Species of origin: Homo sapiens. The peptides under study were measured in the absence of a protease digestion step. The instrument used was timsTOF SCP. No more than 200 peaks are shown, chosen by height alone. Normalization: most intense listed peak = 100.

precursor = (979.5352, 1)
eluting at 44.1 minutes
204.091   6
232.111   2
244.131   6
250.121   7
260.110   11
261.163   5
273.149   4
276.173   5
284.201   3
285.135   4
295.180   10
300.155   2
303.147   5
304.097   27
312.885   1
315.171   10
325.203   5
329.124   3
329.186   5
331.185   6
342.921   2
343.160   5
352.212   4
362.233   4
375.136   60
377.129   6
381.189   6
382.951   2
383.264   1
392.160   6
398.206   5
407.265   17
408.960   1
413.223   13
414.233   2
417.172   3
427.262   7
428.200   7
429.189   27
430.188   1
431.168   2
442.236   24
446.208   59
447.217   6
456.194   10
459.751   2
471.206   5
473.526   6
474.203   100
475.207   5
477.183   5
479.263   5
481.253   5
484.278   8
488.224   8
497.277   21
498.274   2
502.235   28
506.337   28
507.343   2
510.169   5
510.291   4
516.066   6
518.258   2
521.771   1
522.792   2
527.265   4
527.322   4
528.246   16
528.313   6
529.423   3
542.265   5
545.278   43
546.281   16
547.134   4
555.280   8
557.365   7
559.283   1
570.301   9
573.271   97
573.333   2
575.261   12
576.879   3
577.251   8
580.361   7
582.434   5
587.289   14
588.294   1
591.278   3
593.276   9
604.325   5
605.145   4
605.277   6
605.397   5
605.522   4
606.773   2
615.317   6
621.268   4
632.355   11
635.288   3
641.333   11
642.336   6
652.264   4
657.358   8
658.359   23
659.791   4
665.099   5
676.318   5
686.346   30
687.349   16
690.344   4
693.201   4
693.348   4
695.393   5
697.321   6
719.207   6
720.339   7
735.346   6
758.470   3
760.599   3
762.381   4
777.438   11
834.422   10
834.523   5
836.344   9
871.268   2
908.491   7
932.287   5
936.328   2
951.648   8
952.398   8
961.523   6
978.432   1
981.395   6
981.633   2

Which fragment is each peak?
232.111: a3, 260.110: b3, 276.173: y2-H2O, 304.097: int MGD, 375.136: b4, 407.265: y3, 427.262: int DVVI, 446.208: a5, 447.217: a5 iso1, 456.194: b5-H2O, 474.203: b5, 475.207: b5 iso1, 506.337: y4, 507.343: y4 iso1, 545.278: a6, 546.281: a6 iso1, 555.280: b6-H2O, 573.271: b6, 605.397: y5, 658.359: a7, 686.346: b7, 687.349: b7 iso1, 777.438: y7, 908.491: y8, 961.523: precursor-H2O

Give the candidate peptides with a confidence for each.
AMGDVVIFK
Conf.: 99%
Competing matches: none

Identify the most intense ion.
m/z 474.203 is assigned as b5, that is, the first 5 residues (AMGDV), charge 1+.

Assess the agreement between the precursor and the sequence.
The error is +7.2 ppm, given a calculated m/z of 979.5281.

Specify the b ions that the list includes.
b3, b4, b5, b6 and b7.